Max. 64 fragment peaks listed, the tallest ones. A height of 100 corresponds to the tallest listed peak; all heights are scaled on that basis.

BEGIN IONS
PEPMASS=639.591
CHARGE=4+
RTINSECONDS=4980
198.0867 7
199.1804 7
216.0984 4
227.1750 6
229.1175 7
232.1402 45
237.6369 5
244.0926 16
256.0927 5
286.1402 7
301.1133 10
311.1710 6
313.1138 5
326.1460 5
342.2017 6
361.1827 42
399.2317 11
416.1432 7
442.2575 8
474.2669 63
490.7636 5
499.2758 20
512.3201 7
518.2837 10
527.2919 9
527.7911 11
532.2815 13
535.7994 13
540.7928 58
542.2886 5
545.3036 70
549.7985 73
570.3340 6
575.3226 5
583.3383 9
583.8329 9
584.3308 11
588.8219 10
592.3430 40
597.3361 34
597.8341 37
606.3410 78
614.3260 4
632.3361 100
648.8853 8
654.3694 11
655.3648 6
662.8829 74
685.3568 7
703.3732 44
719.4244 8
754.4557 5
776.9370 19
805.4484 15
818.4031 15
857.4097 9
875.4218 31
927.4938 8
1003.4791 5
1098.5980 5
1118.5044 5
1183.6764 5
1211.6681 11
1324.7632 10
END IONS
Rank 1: RIEIGK(cam)ENTIIIDGAGDASAIEGR (70%)
Identified fragments:
  198.0867 internal-NT-H2O
  199.1804 internal-II-CO
  216.0984 internal-NT
  227.1750 internal-II
  229.1175 internal-ID
  232.1402 y(2)
  237.6369 y(4)^2
  244.0926 internal-EN
  286.1402 internal-IDG
  301.1133 internal-DGAG
  342.2017 internal-IID
  361.1827 y(3)
  399.2317 b(3)
  442.2575 b(7)^2
  474.2669 y(4)
  490.7636 b(8)-NH3^2
  499.2758 b(8)^2
  512.3201 b(4)
  527.2919 y(5)-H2O
  540.7928 b(9)-H2O^2
  545.3036 y(5)
  549.7985 b(9)^2
  597.3361 b(10)-H2O^2
  597.8341 b(10)-H2O^2 isotope
  606.3410 b(10)^2
  614.3260 y(6)-H2O
  632.3361 y(6)
  654.3694 b(11)-NH3^2
  662.8829 b(11)^2
  685.3568 y(7)-H2O
  703.3732 y(7)
  719.4244 b(12)^2
  754.4557 b(6)
  776.9370 b(13)^2
  805.4484 b(14)^2
  818.4031 y(8)
  857.4097 y(9)-H2O
  875.4218 y(9)
  1003.4791 y(11)
  1098.5980 b(9)
  1118.5044 y(12)
  1183.6764 a(10)
  1211.6681 b(10)
  1324.7632 b(11)

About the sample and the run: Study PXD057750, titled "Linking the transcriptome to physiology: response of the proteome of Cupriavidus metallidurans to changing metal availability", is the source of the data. The sample material stems from Cupriavidus metallidurans CH34. The sample: medium: Tris-buffered mineral salt medium with sodium gluconate. Protease: trypsin. Fragmentation: HCD; instrument: Orbitrap Exploris 480.